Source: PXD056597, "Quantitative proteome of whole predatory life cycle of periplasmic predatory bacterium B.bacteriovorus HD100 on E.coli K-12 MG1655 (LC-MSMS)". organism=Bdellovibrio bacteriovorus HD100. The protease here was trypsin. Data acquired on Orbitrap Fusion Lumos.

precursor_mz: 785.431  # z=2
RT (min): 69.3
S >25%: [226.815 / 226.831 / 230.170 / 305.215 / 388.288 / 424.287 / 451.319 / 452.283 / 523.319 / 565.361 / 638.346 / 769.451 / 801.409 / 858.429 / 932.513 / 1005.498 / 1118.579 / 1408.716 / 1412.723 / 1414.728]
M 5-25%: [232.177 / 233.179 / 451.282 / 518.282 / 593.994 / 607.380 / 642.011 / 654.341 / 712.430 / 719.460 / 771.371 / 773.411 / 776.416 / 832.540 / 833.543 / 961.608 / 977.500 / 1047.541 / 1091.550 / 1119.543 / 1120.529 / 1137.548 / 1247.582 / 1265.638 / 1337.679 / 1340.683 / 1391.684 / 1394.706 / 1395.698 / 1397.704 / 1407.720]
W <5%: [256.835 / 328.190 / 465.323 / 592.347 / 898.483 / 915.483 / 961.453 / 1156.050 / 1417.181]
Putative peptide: (tmtpro)-FADYGFNK(tmtpro)
Est. probability: 99%
Molecular formula: C62[13C]14H110N12[15N]4O19
Monoisotopic mass: 1568.8484 Da
Explained intensity: 49%
Protein match: DNA polymerase III subunit alpha (dnaE, Q6MLD4)
Residues: 753-760
Species: Bdellovibrio bacteriovorus
Residues the ladder does not order: none
Peak labels: tag ion 305.215, a1 424.287, y1 451.319, b1 452.283, b2 523.319, y2 565.361, b3 638.346, y3 712.430, y4 769.451, a4 773.411, b4 801.409, b5 858.429, y5-17 915.483, y5 932.513, a6 977.500, b6 1005.498, y6 1047.541, a7 1091.550, y7 1118.579, b7 1119.543